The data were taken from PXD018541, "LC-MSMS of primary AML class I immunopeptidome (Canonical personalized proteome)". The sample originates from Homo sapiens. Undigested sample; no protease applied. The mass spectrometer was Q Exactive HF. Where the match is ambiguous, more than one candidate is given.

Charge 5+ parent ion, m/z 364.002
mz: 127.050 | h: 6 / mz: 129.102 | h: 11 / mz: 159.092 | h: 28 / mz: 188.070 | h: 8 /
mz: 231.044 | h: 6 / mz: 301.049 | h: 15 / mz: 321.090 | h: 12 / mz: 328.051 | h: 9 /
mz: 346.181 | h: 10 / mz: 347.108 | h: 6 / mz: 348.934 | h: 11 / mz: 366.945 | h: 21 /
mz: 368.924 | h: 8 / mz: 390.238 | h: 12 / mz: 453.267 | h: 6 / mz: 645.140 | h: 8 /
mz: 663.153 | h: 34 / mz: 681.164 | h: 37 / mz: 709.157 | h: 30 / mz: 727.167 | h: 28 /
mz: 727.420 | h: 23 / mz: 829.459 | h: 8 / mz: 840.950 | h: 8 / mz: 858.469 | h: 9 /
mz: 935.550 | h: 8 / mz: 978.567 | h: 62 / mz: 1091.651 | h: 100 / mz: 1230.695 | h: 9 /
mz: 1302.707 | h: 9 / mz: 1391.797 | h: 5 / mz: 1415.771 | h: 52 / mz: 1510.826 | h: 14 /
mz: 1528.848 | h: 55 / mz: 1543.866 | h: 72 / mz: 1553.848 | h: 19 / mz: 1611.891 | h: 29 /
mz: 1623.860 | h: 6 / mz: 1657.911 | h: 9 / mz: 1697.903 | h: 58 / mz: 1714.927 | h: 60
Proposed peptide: TGNKIRYNSKRRHW
Conf.: 90%
Runners-up: none in contention
Modified residues: none
Elemental formula: C79H126N30O20
Share of listed intensity explained: 34%
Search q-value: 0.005
Observed mass: 1814.974 Da
Order not fixed by the main ion series: I5-H13
Fragment assignments: {"159.092": "imm W", "829.459": "y12++", "1415.771": "y10", "1543.866": "y11", "1611.891": "b13", "1657.911": "y12", "1697.903": "y13-NH3", "1714.927": "y13"}